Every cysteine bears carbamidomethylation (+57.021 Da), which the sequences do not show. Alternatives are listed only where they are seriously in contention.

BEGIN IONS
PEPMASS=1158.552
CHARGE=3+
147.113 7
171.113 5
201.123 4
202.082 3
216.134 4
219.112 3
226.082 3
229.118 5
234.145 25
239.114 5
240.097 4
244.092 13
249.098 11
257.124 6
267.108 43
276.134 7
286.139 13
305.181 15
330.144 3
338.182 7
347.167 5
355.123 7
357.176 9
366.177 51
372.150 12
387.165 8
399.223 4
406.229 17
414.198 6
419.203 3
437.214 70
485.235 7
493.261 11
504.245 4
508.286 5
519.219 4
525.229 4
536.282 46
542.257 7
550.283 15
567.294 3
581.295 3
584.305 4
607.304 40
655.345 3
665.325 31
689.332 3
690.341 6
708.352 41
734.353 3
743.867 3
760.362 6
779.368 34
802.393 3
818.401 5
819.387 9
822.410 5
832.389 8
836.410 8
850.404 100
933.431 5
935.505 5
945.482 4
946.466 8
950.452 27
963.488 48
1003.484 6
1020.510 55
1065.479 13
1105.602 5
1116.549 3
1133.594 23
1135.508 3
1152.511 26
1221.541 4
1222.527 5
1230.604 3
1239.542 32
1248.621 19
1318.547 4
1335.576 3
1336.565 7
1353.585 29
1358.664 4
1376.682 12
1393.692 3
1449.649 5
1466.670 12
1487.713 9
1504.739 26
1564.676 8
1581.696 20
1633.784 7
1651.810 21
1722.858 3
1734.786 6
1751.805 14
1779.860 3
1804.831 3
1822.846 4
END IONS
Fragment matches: 147.113 = y1 | 234.145 = y2 | 305.181 = y3 | 406.229 = y4 | 493.261 = y5 | 550.283 = y6 | 607.304 = y7 | 708.352 = y8 | 836.410 = y9 | 950.452 = y10 | 1065.479 = y11 | 1152.511 = y12 | 1239.542 = y13 | 1353.585 = y14 | 1466.670 = y15 | 1581.696 = y16 | 1751.805 = y18 | 1822.846 = y19 | 267.108 = b2 | 366.177 = b3 | 437.214 = b4 | 219.112 = b4^2 | 536.282 = b5 | 665.325 = b6 | 779.368 = b7 | 850.404 = b8 | 963.488 = b9 | 1020.510 = b10 | 1133.594 = b11 | 1248.621 = b12 | 1376.682 = b13 | 1504.739 = b14 | 1651.810 = b15 | 1779.860 = b17 | 216.134 = y2-H2O | 690.341 = y8-H2O | 818.401 = y9-H2O | 819.387 = y9-NH3 | 933.431 = y10-NH3 | 1221.541 = y13-H2O | 1222.527 = y13-NH3 | 1335.576 = y14-H2O | 1336.565 = y14-NH3 | 1449.649 = y15-NH3 | 1564.676 = y16-NH3 | 1734.786 = y18-NH3 | 1804.831 = y19-H2O | 249.098 = b2-H2O | 419.203 = b4-H2O | 832.389 = b8-H2O | 945.482 = b9-H2O | 946.466 = b9-NH3 | 1003.484 = b10-NH3 | 1230.604 = b12-H2O | 1358.664 = b13-H2O | 1487.713 = b14-NH3 | 743.867 = b14-H2O^2 | 1633.784 = b15-H2O | 239.114 = a2 | 338.182 = a3 | 508.286 = a5 | 822.410 = a8 | 1105.602 = a11 | 171.113 = int(VA) | 201.123 = int(VE-CO) | 202.082 = int(NS) | 226.082 = int(EN-H2O) | 229.118 = int(VE) | 244.092 = int(EN) | 257.124 = int(QQ) | 276.134 = int(QF) | 286.139 = int(GLD) | 357.176 = int(LDQ) | 372.150 = int(DQQ) | 399.223 = int(VAVE) | 414.198 = int(AVEN) | 485.235 = int(LDQQ) | 519.219 = int(DQQF)
Top candidate: (ac)-SHVAVENALGLDQQFAGLDLNSSDNQTGGSTASK - very strong, 99%
Modifications: acetylation on the N-terminus | Formula: C144H229N43O57 | Matched intensity: 93% | Source protein: RNA helicase (Ddx3x, G3GSH5) | Organism: Cricetulus griseus | Precursor neutral mass: 3472.634 Da

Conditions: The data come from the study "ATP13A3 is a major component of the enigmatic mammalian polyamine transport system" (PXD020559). In terms of species, the sample is from Cricetulus griseus. Recorded for this sample: strain: CHO cells; material: cells; extract: membrane fraction. The digest was prepared with trypsin. Mass spectrometer: Q Exactive HF. These are deconvoluted peaks, so an ion of higher charge, the precursor included, can appear at its 1+ m/z.